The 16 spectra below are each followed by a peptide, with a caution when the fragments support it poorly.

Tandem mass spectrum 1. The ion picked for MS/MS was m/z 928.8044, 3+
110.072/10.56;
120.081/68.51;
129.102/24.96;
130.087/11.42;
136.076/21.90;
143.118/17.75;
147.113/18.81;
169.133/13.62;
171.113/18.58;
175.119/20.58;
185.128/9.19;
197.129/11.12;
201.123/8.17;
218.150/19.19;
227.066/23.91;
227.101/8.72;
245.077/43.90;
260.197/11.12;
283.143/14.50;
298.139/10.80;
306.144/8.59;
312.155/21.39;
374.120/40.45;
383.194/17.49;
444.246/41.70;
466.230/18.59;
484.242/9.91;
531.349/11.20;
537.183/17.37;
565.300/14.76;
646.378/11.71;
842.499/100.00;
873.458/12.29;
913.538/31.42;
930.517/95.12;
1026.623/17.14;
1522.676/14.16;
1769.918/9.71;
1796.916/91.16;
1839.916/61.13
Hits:
1) VADN(+0.98)TTLLHNDEESFALAPVDATVLK: 45%
2) VADNTTLLHN(+0.98)DEESFALAPVDATVLK: 35%
Labelled peaks (top candidate): 110.07 = imm(H) | 120.08 = imm(F) | 129.10 = y1-H2O | 130.09 = y1-NH3 | 143.12 = a2 | 147.11 = y1 | 171.11 = b2 | 260.20 = y2 | 306.14 = int(SFA) | 312.16 = int(PVD) | 374.12 = int(DEE) | 383.19 = int(APVD) | 484.24 = int(PVDAT) | 531.35 = y5 | 646.38 = y6 | 842.50 = y8 | 913.54 = y9 | 1026.62 = y10 | 1522.68 = b14-H2O

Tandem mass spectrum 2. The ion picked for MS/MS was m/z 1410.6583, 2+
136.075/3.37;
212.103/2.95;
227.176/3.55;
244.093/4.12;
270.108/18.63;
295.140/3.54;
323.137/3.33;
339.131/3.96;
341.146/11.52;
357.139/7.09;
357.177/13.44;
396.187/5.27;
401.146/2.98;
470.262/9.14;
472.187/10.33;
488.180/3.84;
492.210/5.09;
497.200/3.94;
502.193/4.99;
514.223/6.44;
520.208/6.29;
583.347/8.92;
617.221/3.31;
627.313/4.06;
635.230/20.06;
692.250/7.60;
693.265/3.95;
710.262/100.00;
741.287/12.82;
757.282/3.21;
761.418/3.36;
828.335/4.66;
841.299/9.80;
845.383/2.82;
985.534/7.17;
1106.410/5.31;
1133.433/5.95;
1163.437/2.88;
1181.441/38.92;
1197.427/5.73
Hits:
1) LDQILLN(+0.98)GNNIAM(+15.99)LVPGGEMPGDSYDG: 40%
2) LDQILLNGN(+0.98)NIAM(+15.99)LVPGGEMPGDSYDG: 5%
3) LDQILLNGNN(+0.98)IAM(+15.99)LVPGGEMPGDSYDG: 5%
Labelled peaks (top candidate): 136.08 = imm(Y) | 212.10 = int(PGG) | 227.18 = int(IL) | 244.09 = int(DQ) | 270.11 = int(PGD) | 341.15 = int(PGGE) | 357.14 = int(PGDS) | 357.18 = b3 | 401.15 = int(MPGD) | 470.26 = b4 | 472.19 = int(PGGEM) | 583.35 = b5 | 635.23 = int(PGDSYD) | 692.25 = y7-H2O | 710.26 = y7 | 841.30 = y8 | 1163.44 = y12-H2O | 1181.44 = y12

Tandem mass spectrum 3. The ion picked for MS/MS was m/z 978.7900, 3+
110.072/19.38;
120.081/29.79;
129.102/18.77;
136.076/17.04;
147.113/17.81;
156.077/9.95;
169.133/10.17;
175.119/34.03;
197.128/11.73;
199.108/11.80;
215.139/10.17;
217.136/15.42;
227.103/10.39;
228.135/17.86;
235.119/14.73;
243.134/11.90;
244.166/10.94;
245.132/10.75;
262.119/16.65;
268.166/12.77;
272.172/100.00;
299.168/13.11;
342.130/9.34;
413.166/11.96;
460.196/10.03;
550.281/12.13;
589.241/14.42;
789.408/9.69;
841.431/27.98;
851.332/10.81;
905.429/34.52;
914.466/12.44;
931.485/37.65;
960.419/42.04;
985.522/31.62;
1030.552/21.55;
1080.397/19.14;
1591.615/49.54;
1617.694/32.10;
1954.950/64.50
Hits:
1) MLPHAPGVQVQAIPEDAVNDESEDEDK selected as M+1: 90%
Backbone bonds with an ion: 8 of 26
Labelled peaks: 110.07 = imm(H) | 129.10 = y1-H2O | 147.11 = y1 | 217.14 = a2 | 245.13 = b2 | 342.13 = int(PED) | 413.17 = int(PEDA) | 550.28 = b5 | 851.33 = y7 | 931.49 = b9 | 1030.55 = b10 | 1080.40 = y9 | 1591.62 = y14

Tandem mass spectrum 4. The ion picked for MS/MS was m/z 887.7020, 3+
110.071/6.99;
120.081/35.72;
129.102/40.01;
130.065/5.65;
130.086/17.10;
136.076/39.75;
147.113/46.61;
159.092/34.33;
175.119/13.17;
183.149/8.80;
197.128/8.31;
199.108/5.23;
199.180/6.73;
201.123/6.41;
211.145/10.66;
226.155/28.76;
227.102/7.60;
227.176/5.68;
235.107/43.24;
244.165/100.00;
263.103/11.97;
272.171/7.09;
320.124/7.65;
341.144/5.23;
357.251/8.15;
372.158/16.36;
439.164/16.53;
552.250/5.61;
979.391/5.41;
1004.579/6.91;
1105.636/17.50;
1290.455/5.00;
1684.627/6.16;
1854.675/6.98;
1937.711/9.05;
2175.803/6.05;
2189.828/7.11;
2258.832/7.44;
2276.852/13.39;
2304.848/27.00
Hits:
1) DFGWDC(+57.02)VFQPDGYTQTYGELPK with a calcium ion in place of two protons (+37.947 Da); the site is not settled: 40%
Labelled peaks: 120.08 = imm(F) | 129.10 = y1-H2O | 130.09 = y1-NH3 | 136.08 = imm(Y) | 147.11 = y1 | 159.09 = imm(W) | 183.15 = int(LP-CO) | 211.15 = int(LP) | 226.16 = y2-H2O | 235.11 = a2 | 244.17 = y2 | 263.10 = b2 | 320.12 = b3 | 341.14 = int(QPD) | 357.25 = y3 | 1290.46 = b10 | 1854.68 = b15 | 1937.71 = b16-H2O | 2175.80 = b18 | 2276.85 = a19 | 2304.85 = b19

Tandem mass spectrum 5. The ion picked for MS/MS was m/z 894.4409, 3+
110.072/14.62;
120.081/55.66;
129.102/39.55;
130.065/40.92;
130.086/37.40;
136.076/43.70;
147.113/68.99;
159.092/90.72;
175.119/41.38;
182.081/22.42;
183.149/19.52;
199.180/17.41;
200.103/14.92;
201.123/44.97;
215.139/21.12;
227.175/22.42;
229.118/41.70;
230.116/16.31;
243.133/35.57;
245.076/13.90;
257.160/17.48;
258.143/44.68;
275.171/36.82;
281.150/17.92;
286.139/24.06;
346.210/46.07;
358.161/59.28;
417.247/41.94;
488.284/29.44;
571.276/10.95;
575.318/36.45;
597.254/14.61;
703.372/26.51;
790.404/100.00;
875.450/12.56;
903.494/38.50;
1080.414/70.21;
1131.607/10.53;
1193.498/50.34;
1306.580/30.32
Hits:
1) TGSTELM(+15.99)DNDLLLEDLLSQSAAAQK selected as M+2: 99%
Backbone bonds with an ion: 13 of 24 | Source protein: Bestrophin homolog (LOC118263926, A0A2H1V5Z8) | Location: 682-706
Labelled peaks: 129.10 = y1-H2O | 130.09 = y1-NH3 | 147.11 = y1 | 199.18 = int(LL-CO) | 200.10 = int(AQ) | 201.12 = int(LS) | 215.14 = int(EL-CO) | 227.18 = int(LL) | 229.12 = int(DL) | 230.12 = int(SAA) | 243.13 = int(EL) | 245.08 = int(ED) | 257.16 = y2-H2O | 258.14 = y2-NH3 | 275.17 = y2 | 346.21 = y3 | 358.16 = int(LED) | 417.25 = y4 | 488.28 = y5 | 571.28 = b6-H2O | 575.32 = y6 | 703.37 = y7 | 790.40 = y8 | 903.49 = y9 | 1080.41 = b10 | 1131.61 = y11 | 1193.50 = b11 | 1306.58 = b12

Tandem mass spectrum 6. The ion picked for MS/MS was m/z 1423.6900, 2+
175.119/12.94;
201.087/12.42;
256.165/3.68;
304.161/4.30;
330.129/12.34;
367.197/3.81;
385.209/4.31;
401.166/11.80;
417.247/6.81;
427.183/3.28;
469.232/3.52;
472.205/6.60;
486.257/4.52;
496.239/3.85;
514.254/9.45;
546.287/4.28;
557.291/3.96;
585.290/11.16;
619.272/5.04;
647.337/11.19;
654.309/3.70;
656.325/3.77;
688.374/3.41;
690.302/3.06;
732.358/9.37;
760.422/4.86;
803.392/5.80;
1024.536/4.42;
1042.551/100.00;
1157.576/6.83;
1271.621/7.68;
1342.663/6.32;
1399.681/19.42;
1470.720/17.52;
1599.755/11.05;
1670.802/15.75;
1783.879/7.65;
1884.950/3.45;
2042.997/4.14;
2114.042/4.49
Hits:
1) AEEALAFASATLAEAGANDPNALTELER selected as M+1: 90%
Backbone bonds with an ion: 23 of 27
Labelled peaks: 175.12 = y1 | 201.09 = b2 | 256.17 = int(ALA) | 304.16 = y2 | 330.13 = b3 | 385.21 = int(EALA) | 401.17 = b4 | 417.25 = y3 | 486.26 = a5 | 496.24 = b5-H2O | 514.25 = b5 | 546.29 = y4 | 557.29 = a6 | 585.29 = b6 | 647.34 = y5 | 732.36 = b7 | 760.42 = y6 | 803.39 = b8 | 1024.54 = y9-H2O | 1042.55 = y9 | 1157.58 = y10 | 1271.62 = y11 | 1342.66 = y12 | 1399.68 = y13 | 1470.72 = y14 | 1599.76 = y15 | 1670.80 = y16 | 1783.88 = y17 | 1884.95 = y18 | 2043.00 = y20 | 2114.04 = y21

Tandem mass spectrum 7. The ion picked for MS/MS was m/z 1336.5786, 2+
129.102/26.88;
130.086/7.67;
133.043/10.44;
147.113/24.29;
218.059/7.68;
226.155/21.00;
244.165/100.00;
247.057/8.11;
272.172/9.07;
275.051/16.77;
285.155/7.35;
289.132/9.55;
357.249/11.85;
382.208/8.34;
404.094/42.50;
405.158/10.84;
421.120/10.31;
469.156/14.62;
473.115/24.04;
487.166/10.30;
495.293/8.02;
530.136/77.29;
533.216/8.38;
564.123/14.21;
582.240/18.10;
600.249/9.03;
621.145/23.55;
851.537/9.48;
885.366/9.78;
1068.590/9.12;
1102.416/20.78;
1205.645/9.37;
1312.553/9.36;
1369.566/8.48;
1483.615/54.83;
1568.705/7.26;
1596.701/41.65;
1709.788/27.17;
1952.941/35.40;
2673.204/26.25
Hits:
1) C(+39.99)MEC(+57.02)GVPFC(+57.02)QSQHGC(+57.02)PLGNIIPK: 75%
Labelled peaks: 129.10 = y1-H2O | 130.09 = y1-NH3 | 133.04 = imm(C(cam)) | 147.11 = y1 | 226.16 = y2-H2O | 244.17 = y2 | 247.06 = a2 | 275.05 = b2 | 285.16 = int(LGN) | 357.25 = y3 | 382.21 = int(PLGN) | 404.09 = b3 | 405.16 = int(PFC(+57.02)) | 421.12 = int(MEC(+57.02)) | 495.29 = int(PLGNI) | 533.22 = int(PFC(+57.02)Q) | 564.12 = b4 | 621.15 = b5 | 851.54 = y8 | 1068.59 = y10 | 1205.65 = y11 | 1952.94 = y17

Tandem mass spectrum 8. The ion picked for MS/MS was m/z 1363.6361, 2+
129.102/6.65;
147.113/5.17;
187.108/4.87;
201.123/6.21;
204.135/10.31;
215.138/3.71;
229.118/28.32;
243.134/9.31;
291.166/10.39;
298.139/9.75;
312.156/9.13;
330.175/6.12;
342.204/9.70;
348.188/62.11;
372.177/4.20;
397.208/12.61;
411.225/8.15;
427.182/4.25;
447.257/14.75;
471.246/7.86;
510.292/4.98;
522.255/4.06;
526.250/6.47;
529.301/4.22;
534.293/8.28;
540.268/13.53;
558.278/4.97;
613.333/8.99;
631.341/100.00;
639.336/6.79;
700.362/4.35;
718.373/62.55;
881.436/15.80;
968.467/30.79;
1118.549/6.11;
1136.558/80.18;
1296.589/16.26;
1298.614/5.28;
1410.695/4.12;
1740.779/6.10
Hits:
1) VEIESVSNQTNDLC(+57.02)PASYSPSVGSGK selected as M+1: 95%
Backbone bonds with an ion: 16 of 25 | Source protein: DNA polymerase alpha subunit B (LOC118275501, A0A9R0EPW6) | Location: 123-148
Labelled peaks: 129.10 = y1-H2O | 147.11 = y1 | 187.11 = y2-NH3 | 201.12 = a2 | 204.14 = y2 | 215.14 = int(EI-CO) | 229.12 = b2 | 243.13 = int(EI) | 291.17 = y3 | 330.18 = y4-H2O | 342.20 = b3 | 348.19 = y4 | 372.18 = int(EIE) | 447.26 = y5 | 471.25 = b4 | 534.29 = y6 | 540.27 = b5-H2O | 558.28 = b5 | 613.33 = y7-H2O | 631.34 = y7 | 639.34 = b6-H2O | 700.36 = y8-H2O | 718.37 = y8 | 881.44 = y9 | 968.47 = y10 | 1118.55 = y12-H2O | 1136.56 = y12 | 1296.59 = y13 | 1740.78 = b16-NH3

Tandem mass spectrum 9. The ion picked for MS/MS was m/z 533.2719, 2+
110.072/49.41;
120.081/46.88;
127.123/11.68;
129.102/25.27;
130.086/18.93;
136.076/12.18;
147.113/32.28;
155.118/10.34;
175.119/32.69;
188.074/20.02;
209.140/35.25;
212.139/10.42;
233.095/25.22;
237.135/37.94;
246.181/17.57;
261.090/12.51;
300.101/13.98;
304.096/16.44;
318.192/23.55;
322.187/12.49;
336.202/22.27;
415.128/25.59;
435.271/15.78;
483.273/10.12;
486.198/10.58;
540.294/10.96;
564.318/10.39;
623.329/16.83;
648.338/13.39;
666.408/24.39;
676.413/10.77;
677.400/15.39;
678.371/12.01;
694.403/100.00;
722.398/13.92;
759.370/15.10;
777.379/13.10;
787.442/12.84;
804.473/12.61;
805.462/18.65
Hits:
1) MEQLQ(+0.98)LFR: 95%
Backbone bonds with an ion: 6 of 7
Labelled peaks: 120.08 = imm(F) | 175.12 = y1 | 233.10 = a2 | 261.09 = b2 | 322.19 = y2 | 435.27 = y3 | 564.32 = y4 | 677.40 = y5 | 805.46 = y6

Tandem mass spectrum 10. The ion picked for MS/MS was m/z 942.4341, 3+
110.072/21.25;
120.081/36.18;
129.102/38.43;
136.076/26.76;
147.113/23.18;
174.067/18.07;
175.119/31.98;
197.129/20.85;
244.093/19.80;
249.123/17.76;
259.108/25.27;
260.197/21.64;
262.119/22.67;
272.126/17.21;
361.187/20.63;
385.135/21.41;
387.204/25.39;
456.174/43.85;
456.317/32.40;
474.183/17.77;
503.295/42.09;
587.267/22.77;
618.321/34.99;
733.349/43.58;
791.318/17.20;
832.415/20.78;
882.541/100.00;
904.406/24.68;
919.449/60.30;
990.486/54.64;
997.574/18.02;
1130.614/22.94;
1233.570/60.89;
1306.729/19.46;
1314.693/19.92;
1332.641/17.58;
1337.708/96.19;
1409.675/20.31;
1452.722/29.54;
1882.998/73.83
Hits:
1) EDTGALPDETSFN(+0.98)LVNEASVDDLNTR selected as M+2: 90%
Backbone bonds with an ion: 11 of 25
Labelled peaks: 120.08 = imm(F) | 175.12 = y1 | 385.14 = b4-H2O | 456.17 = b5-H2O | 474.18 = b5 | 503.30 = y4 | 587.27 = b6 | 618.32 = y5 | 733.35 = y6 | 832.42 = y7 | 919.45 = y8 | 990.49 = y9 | 1233.57 = y11 | 1332.64 = y12

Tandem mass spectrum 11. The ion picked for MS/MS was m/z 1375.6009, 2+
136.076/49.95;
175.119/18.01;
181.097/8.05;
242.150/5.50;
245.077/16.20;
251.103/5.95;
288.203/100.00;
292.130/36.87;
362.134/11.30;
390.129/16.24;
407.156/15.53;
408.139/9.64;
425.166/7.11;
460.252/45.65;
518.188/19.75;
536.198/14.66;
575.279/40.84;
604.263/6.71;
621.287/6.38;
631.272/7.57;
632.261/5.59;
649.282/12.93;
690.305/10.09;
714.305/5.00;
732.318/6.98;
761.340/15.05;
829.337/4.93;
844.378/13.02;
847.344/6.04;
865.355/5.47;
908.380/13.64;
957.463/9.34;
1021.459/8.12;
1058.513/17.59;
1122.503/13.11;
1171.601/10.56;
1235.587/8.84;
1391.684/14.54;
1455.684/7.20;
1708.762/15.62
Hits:
1) EDYQLTDISDDGYLTLM(+15.99)ADN(+0.98)GDLR: 99%
Backbone bonds with an ion: 16 of 23 | Source protein: Eukaryotic translation initiation factor 5A (eIF-5A, P62925) | Location: 89-112
Labelled peaks: 136.08 = imm(Y) | 175.12 = y1 | 242.15 = int(QL) | 245.08 = b2 | 288.20 = y2 | 292.13 = int(YQ) | 390.13 = b3-H2O | 407.16 = int(DYQ) | 408.14 = b3 | 460.25 = y4 | 518.19 = b4-H2O | 536.20 = b4 | 575.28 = y5 | 621.29 = a5 | 631.27 = b5-H2O | 632.26 = b5-NH3 | 649.28 = b5 | 690.31 = y6 | 732.32 = b6-H2O | 761.34 = y7 | 844.38 = y8-CH4SO | 847.34 = b7-H2O | 865.36 = b7 | 908.38 = y8 | 957.46 = y9-CH4SO | 1021.46 = y9 | 1058.51 = y10-CH4SO | 1122.50 = y10 | 1171.60 = y11-CH4SO | 1235.59 = y11 | 1391.68 = y13-CH4SO | 1455.68 = y13 | 1708.76 = y16-CH4SO

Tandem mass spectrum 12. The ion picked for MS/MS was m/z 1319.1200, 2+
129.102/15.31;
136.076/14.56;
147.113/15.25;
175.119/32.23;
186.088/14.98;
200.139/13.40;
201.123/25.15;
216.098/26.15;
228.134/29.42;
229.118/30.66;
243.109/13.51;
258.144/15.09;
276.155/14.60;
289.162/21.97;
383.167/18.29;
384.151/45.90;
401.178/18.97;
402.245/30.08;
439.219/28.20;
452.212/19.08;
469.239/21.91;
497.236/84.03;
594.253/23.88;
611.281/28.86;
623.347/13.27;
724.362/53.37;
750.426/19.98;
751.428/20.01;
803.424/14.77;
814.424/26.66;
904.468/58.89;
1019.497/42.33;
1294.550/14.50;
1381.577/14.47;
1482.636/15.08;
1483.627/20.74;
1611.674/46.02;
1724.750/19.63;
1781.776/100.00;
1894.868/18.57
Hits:
1) QSANIN(+0.98)ILGIETSC(+57.02)DDTGC(+57.02)AIINR selected as M+1: 90%
Backbone bonds with an ion: 15 of 23 | Source protein: N(6)-L-threonylcarbamoyladenine synthase (LOC118281628, A0A9R0F0E8) | Location: 31-54
Labelled peaks: 175.12 = y1 | 186.09 = int(AN) | 200.14 = int(NI-CO) | 201.12 = int(IN(+0.98)-CO) | 216.10 = b2 | 228.13 = int(NI) | 229.12 = int(IN(+0.98)) | 289.16 = y2 | 383.17 = b4-H2O | 384.15 = b4-NH3 | 401.18 = b4 | 402.25 = y3 | 497.24 = b5-NH3 | 611.28 = b6-H2O | 724.36 = b7-H2O | 803.42 = y7 | 904.47 = y8 | 1019.50 = y9 | 1294.55 = y11 | 1381.58 = y12 | 1482.64 = y13 | 1611.67 = y14 | 1724.75 = y15 | 1781.78 = y16 | 1894.87 = y17

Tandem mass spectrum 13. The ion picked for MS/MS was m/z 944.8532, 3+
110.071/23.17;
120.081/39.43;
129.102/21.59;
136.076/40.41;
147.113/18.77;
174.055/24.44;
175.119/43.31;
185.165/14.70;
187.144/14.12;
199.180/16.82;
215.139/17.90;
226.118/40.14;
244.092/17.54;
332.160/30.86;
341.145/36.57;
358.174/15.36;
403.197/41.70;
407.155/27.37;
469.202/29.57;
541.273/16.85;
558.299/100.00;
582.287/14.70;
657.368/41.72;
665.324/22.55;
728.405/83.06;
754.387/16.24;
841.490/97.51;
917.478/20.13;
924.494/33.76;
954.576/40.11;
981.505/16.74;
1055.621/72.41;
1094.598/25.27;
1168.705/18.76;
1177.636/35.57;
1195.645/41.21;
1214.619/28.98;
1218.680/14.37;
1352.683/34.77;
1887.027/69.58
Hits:
1) LLDQHFGLGLTPQDQLTIIAVPQASR selected as M+1: 99%
Backbone bonds with an ion: 12 of 25
Labelled peaks: 110.07 = imm(H) | 120.08 = imm(F) | 175.12 = y1 | 187.14 = int(LT-CO) | 199.18 = a2 | 215.14 = int(LT) | 226.12 = int(PQ) | 244.09 = int(DQ) | 341.15 = int(PQD) | 469.20 = int(PQDQ) | 541.27 = y5-NH3 | 558.30 = y5 | 582.29 = int(PQDQL) | 657.37 = y6 | 728.41 = y7 | 754.39 = b6 | 841.49 = y8 | 924.49 = b8 | 954.58 = y9 | 1055.62 = y10 | 1094.60 = b10 | 1168.71 = y11 | 1177.64 = b11-H2O | 1195.65 = b11

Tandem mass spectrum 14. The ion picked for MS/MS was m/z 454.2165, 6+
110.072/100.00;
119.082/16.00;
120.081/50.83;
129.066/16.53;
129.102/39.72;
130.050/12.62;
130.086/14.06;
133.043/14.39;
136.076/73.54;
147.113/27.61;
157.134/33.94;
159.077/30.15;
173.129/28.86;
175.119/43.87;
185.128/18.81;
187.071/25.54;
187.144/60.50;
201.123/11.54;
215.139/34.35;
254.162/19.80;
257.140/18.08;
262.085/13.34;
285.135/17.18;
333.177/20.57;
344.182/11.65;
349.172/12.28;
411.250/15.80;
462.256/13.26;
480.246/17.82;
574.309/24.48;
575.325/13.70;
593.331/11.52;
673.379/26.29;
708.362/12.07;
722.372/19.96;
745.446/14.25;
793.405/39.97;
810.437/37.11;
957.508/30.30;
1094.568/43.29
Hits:
1) TLEAGEDAGATC(+57.02)ELAHHFHVYHVR: 90%
Backbone bonds with an ion: 9 of 23
Labelled peaks: 110.07 = imm(H) | 120.08 = imm(F) | 129.07 = int(AG) | 133.04 = imm(C(cam)) | 136.08 = imm(Y) | 157.13 = int(LA-CO) | 159.08 = int(GE-CO) | 175.12 = y1 | 185.13 = int(LA) | 187.07 = int(GE) | 187.14 = a2 | 215.14 = b2 | 257.14 = int(HF-CO) | 262.09 = int(TC(+57.02)) | 285.14 = int(HF) | 344.18 = b3 | 411.25 = y3 | 574.31 = y4 | 673.38 = y5 | 793.41 = y6-NH3 | 810.44 = y6 | 957.51 = y7 | 1094.57 = y8

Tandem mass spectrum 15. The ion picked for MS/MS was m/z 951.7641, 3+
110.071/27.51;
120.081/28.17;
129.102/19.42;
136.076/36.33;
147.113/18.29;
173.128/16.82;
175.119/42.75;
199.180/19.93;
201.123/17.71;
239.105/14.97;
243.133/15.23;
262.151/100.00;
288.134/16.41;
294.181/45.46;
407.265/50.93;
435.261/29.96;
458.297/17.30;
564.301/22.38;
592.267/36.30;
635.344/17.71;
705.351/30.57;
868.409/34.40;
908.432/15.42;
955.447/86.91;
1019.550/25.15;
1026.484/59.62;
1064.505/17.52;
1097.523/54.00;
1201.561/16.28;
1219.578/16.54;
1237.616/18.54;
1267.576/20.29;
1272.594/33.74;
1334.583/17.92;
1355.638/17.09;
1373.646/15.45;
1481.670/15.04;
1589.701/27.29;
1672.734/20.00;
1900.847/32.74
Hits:
1) Q(+0.98)PLLEAYHEHATMSM(+15.99)AASYLTNDSR: 90%
Backbone bonds with an ion: 9 of 24 | Source protein: Nuclear RNA export factor 1 (LOC118267405, A0A2H1V3Z6) | Location: 382-406
Labelled peaks: 110.07 = imm(H) | 136.08 = imm(Y) | 175.12 = y1 | 243.13 = int(LE) | 262.15 = y2 | 435.26 = b4-H2O | 564.30 = b5-H2O | 592.27 = y5 | 635.34 = b6-H2O | 705.35 = y6 | 868.41 = y7 | 955.45 = y8 | 1026.48 = y9 | 1064.51 = b9-H2O | 1097.52 = y10 | 1201.56 = b10-H2O | 1219.58 = b10 | 1272.59 = b11-H2O | 1373.65 = b12-H2O

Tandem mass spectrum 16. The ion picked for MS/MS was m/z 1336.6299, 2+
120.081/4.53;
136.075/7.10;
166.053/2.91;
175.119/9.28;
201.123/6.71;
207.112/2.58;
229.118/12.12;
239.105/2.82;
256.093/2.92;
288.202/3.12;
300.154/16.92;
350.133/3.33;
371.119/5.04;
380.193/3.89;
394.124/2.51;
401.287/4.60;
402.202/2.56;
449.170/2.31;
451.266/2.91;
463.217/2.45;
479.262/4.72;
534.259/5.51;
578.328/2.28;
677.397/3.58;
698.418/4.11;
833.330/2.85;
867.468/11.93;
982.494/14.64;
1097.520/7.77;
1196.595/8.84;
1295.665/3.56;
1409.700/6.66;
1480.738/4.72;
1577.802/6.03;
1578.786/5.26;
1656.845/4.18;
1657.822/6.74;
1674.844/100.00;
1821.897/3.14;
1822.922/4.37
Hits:
1) DLAYDDGTFPPANVVDDW(+3.99)FEILR: 90%
Backbone bonds with an ion: 17 of 22
Labelled peaks: 120.08 = imm(F) | 136.08 = imm(Y) | 175.12 = y1 | 201.12 = a2 | 229.12 = b2 | 288.20 = y2 | 300.15 = b3 | 350.13 = int(AYD) | 380.19 = int(PPAN) | 394.12 = int(YDD) | 401.29 = y3 | 463.22 = b4 | 479.26 = int(PPANV) | 578.33 = int(PPANVV) | 677.40 = y5 | 833.33 = b8-H2O | 867.47 = y6 | 982.49 = y7 | 1097.52 = y8 | 1196.60 = y9 | 1295.67 = y10 | 1409.70 = y11 | 1480.74 = y12 | 1577.80 = y13 | 1656.85 = y14-H2O | 1657.82 = y14-NH3 | 1674.84 = y14 | 1821.90 = y15

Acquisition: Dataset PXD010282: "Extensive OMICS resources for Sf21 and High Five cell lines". Organisms in this study: Spodoptera frugiperda and Trichoplusia ni. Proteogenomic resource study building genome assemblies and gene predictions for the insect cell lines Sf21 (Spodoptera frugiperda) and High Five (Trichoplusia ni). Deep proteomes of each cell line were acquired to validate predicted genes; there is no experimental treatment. The digesting enzyme was trypsin. Fragments with a clear isotope pattern were recalculated as singly charged ions.